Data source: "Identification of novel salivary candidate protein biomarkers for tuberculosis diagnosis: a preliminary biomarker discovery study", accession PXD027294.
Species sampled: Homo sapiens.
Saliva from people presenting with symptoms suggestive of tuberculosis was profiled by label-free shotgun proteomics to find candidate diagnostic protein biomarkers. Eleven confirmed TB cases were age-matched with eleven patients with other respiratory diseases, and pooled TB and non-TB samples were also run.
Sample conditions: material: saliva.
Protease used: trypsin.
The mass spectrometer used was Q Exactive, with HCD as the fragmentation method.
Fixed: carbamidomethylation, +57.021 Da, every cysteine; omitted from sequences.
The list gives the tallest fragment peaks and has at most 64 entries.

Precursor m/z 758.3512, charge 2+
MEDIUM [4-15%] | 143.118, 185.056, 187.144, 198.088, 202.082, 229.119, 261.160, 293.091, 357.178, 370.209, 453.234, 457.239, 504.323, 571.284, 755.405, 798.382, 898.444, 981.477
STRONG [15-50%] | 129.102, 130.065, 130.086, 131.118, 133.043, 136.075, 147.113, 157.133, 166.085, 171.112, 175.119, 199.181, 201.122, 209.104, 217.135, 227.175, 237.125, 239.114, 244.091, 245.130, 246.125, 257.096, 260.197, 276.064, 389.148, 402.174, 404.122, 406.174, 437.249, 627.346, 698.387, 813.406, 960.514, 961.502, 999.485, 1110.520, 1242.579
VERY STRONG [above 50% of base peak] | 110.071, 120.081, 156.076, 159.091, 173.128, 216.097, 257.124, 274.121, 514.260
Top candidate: ICDQWDALGSLTH
How sure: 0.99
Runners-up: none
Monoisotopic mass: 1514.6824 Da | Precursor mass error: +3.6 ppm | Share of listed intensity explained: 44% | Backbone bonds with an ion: 11 of 12 | Taxon: Homo sapiens | Peptide ends: one end was not made by the enzyme | Order not fixed by the main ion series: I1-C2
Annotated peaks:
- y1, 156.076
- y2, 257.124
- y3, 370.209
- y4, 457.239
- y5, 514.260
- y6, 627.346
- y7, 698.387
- y8, 813.406
- y9, 999.485
- y11, 1242.579
- b2, 274.121
- b3, 389.148
- y2-H2O, 239.114
- y9-H2O, 981.477
- y10-NH3, 1110.520
- a2, 246.125
- DALG internal, 357.178
- CDQ internal, 404.122
- imm H, 110.071
- imm C(cam), 133.043
- imm W, 159.091